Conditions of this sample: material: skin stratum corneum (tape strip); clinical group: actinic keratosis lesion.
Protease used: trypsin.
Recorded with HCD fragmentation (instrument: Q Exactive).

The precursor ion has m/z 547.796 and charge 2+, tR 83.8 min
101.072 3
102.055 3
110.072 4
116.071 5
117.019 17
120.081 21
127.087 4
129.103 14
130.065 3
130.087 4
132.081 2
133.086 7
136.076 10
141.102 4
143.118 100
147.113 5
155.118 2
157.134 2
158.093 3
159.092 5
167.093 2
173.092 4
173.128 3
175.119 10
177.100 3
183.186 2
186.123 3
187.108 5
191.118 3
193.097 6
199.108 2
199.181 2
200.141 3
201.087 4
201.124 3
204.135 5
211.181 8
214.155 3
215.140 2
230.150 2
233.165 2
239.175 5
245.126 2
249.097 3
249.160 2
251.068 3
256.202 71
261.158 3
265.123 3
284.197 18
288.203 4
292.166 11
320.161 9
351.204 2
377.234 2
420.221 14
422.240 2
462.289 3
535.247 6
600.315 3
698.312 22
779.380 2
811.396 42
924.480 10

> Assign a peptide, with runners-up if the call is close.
{"(+57.02)-LLIYDASSR": "probable, 85%"}

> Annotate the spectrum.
{"143.118": "a1+", "256.202": "a2+", "811.396": "y7+", "698.312": "y6+", "284.197": "b2+", "420.221": "y4+", "175.119": "y1+", "924.480": "y8+", "136.076": "Y immonium", "535.247": "y5+", "158.093": "y1-NH3+", "245.126": "y2-NH3+"}

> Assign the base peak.
What appears at m/z 143.118 is a1+, namely the first residue (L), charge 1+, minus CO.

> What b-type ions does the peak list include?
b2.

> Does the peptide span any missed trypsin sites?
None.